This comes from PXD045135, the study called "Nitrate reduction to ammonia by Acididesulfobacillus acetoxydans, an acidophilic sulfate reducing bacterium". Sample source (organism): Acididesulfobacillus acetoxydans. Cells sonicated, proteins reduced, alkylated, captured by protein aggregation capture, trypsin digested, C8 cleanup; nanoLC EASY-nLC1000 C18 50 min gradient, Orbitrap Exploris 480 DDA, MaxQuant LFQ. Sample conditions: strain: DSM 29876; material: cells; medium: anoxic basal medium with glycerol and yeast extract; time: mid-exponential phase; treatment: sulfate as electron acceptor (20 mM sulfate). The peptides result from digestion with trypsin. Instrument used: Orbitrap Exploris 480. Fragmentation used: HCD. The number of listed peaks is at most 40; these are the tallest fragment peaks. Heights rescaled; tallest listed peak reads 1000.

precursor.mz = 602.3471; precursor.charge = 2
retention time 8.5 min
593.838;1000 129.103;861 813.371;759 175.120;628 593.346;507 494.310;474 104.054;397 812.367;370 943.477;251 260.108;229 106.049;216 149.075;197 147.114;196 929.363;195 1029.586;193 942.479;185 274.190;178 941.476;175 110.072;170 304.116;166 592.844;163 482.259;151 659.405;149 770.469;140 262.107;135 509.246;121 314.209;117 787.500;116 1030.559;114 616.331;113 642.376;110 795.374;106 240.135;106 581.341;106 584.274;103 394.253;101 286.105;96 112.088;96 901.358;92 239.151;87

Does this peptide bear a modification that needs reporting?
No modification to report.

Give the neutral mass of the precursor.
Mass (neutral) 1202.680 Da, computed as (m/z − 1.00728) × 2.

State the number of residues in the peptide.
It contains 11 residues.

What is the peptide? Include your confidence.
1. SESIKALSGRR | 99%

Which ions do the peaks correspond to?
593.838 prec-NH3 2+; 175.120 y1; 593.346 prec-H2O 2+; 494.310 y9 2+; 1029.586 b10; 304.116 b3; 659.405 y6; 770.469 y7-NH3; 787.500 y7; 616.331 b6; 642.376 y6-NH3; 394.253 y7 2+; 286.105 b3-H2O; 112.088 R-NH3 immonium